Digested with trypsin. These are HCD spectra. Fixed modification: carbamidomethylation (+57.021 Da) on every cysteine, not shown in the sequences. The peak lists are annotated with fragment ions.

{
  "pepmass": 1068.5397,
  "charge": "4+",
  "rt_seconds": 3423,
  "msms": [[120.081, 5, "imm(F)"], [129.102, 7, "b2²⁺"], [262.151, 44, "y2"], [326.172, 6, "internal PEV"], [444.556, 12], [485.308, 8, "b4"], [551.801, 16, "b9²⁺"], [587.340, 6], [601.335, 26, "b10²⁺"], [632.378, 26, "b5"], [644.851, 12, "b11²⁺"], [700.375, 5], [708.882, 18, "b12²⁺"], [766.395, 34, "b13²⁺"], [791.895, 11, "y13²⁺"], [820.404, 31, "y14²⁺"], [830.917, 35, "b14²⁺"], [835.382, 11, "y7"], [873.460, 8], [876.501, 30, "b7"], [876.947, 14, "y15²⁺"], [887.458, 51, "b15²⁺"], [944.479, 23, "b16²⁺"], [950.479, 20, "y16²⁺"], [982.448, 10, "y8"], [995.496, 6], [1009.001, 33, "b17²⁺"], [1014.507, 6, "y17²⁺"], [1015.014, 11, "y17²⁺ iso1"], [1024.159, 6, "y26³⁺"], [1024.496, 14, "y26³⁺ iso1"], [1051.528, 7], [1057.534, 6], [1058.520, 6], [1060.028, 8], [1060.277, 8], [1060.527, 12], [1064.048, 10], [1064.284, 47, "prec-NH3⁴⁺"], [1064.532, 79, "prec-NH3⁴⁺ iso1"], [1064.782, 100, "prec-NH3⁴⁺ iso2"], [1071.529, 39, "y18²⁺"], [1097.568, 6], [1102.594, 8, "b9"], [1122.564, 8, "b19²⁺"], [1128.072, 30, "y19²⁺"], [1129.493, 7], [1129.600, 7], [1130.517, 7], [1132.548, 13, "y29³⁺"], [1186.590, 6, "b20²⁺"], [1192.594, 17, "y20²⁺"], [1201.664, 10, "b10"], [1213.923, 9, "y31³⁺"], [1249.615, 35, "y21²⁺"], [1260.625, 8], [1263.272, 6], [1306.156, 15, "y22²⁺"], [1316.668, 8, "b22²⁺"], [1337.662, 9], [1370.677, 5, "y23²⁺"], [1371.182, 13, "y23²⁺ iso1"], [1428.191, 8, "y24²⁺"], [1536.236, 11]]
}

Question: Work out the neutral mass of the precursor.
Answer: In daltons, 4270.130, from (m/z − 1.00728) × 4.

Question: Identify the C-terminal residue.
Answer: R = arginine.

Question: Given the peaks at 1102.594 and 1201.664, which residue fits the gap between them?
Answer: Here the gap is 99.070, a match for valine (V) with its residue mass of 99.068.

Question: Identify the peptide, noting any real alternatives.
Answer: KKEVFPFPEVSQDELNEINQFLGPVEKFFTEEVDSR
Reliability: almost certain
Alternatives: nothing close